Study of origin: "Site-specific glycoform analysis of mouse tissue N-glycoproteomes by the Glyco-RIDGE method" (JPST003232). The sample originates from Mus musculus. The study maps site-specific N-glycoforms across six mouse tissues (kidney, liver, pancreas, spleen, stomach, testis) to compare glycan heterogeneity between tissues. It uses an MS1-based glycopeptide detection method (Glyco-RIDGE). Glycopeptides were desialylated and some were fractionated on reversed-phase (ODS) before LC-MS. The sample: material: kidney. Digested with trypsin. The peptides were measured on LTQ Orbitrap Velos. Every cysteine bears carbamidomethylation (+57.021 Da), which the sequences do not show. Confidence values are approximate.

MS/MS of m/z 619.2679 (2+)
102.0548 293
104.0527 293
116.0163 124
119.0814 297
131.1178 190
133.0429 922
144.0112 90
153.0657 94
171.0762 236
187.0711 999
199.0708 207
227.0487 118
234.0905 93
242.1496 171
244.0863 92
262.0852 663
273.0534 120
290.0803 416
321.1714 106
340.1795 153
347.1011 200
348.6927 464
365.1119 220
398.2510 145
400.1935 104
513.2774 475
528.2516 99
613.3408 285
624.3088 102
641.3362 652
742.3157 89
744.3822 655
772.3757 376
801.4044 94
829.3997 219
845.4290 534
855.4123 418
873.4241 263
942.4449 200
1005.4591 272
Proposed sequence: LQRDQMTCEG, firm
Monoisotopic mass: 1236.5227 Da
Error: -1.2 ppm
Explained intensity: 63%
Backbone bonds with an ion: 6 of 9
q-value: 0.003
From protein: Low-density lipoprotein receptor-related protein 2 (Lrp2, A2ARV4)
Protein positions: 1005-1014
Observed mass: 1236.521 Da
Specificity: one end was not made by the enzyme
Order not shown by the fragments: L1-Q2, C8-G10
Fragment annotation: y2-H2O 187.0711 | C(cam) immonium 133.0429 | a6 744.3822 | b5 641.3362 | a7 845.4290 | b4 513.2774 | b7-H2O 855.4123 | b6 772.3757 | E immonium 102.0548 | M immonium 104.0527 | a5 613.3408 | b7 873.4241 | y3 365.1119 | y3-H2O 347.1011 | b2 242.1496 | b3 398.2510 | b5++ 321.1714 | int QRD 400.1935 | b5-NH3 624.3088 | int QRDQ 528.2516